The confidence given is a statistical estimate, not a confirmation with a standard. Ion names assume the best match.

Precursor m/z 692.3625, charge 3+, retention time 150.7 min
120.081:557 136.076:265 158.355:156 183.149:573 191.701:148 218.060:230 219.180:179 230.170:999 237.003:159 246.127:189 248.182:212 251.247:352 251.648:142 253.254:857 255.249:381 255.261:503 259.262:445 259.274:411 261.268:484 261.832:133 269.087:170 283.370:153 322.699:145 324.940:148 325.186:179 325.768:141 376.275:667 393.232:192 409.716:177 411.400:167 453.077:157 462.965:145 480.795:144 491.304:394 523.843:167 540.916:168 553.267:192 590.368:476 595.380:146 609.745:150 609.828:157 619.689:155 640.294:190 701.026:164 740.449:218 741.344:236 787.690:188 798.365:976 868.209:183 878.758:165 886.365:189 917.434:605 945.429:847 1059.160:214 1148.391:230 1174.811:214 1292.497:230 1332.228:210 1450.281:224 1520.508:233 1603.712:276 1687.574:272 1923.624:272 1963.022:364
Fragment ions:
| m/z | ion |
|---|---|
| 376.275 | y1 +K[TMT6plex] |
| 491.304 | y2 +D |
| 590.368 | y3 +V |
| 393.232 | b1 +[TMT6plex]-Y |
| 553.267 | b2 +C[Carbamidomethyl] |
| 640.294 | b3 +S |
| 741.344 | b4 +T |
| 798.365 | b5 +G |
| 945.429 | b6 +F |
| 917.434 | a6 |
| 120.081 | F immonium |
| 136.076 | Y immonium |
| 230.170 | cleaved tag |
Best hit: [TMT6plex]-YC[Carbamidomethyl]STGFPIGC[Carbamidomethyl]LVDK[TMT6plex]
Estimated confidence: confident
Could also be: n/a
Mods: a TMT 6/10/11-plex tag on the N-terminus, carbamidomethylation on C2, carbamidomethylation on C10 and a TMT 6/10/11-plex tag on K14 | Elemental formula: C87[13C]8H149N19[15N]2O26S2 | Error: +1.1 ppm | Intensity explained: 35% | Protein match: Transmembrane 9 superfamily member (MGAL_10B041230, A0A8B6CSF5) | Residues: 160-173 | Residues the ladder does not order: P7-L11

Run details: The biological source of the sample is Mytilus galloprovincialis. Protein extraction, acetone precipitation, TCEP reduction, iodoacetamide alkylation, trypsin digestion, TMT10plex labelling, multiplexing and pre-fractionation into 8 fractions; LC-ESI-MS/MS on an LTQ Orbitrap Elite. Conditions of this sample: material: oocytes; multiplexed conditions: seawater control, DMSO 1.5 M, ethylene glycol 1.5 M, each cryoprotectant with flash freezing or monitored slow freezing; fraction: 6. Digest: trypsin. Mass spectrometer: LTQ Orbitrap Elite.